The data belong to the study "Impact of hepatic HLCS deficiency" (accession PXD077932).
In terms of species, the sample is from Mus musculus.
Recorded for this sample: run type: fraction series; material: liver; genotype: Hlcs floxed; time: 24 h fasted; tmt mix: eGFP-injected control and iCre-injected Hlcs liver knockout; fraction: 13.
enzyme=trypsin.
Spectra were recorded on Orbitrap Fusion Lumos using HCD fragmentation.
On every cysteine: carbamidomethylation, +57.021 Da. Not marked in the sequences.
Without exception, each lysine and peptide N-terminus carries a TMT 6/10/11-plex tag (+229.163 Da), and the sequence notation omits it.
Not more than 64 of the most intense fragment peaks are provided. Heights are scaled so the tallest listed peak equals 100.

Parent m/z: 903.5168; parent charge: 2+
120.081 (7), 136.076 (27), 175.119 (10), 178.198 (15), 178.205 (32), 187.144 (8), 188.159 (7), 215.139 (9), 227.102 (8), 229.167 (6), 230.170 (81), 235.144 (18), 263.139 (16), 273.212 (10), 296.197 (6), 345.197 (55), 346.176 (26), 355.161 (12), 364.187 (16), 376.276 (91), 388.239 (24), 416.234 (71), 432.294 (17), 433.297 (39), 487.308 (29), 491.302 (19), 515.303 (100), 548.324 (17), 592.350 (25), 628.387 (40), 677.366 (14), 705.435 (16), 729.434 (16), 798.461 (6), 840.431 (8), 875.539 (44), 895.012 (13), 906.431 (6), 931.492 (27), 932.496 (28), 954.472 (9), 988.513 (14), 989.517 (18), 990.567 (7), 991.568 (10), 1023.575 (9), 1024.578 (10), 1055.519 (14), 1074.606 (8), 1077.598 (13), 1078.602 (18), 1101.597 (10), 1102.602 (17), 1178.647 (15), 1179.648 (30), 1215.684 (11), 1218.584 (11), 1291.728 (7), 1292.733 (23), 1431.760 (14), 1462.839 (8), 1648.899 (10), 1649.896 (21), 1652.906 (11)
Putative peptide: DAVITSN[Deamidated]GLLTDK, 99%
Modifications: deamidation on N7 | Monoisotopic mass: 1805.0188 Da | Bond coverage: 12 of 12 | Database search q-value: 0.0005 | Source protein: Alpha-aminoadipic semialdehyde synthase, mitochondrial (Aass, Q99K67) | Protein positions: 446-458 | Protein's organism: Mus musculus | Observed mass: 1805.019 Da | Residues the ladder does not order: none
Fragment assignments: 376.276 = y1 | 491.302 = y2 | 592.350 = y3 | 705.435 = y4 | 875.539 = y6 | 990.567 = y7 | 1077.598 = y8 | 1178.647 = y9 | 1291.728 = y10 | 345.197 = b1 | 416.234 = b2 | 515.303 = b3 | 628.387 = b4 | 729.434 = b5 | 931.492 = b7 | 988.513 = b8 | 1101.597 = b9 | 798.461 = b6-H2O | 388.239 = a2 | 487.308 = a3 | 895.012 = precursor-NH3 2+ | 187.144 = internal-IT-CO | 215.139 = internal-IT | 230.170 = intact tag | 932.496 = b7 M+1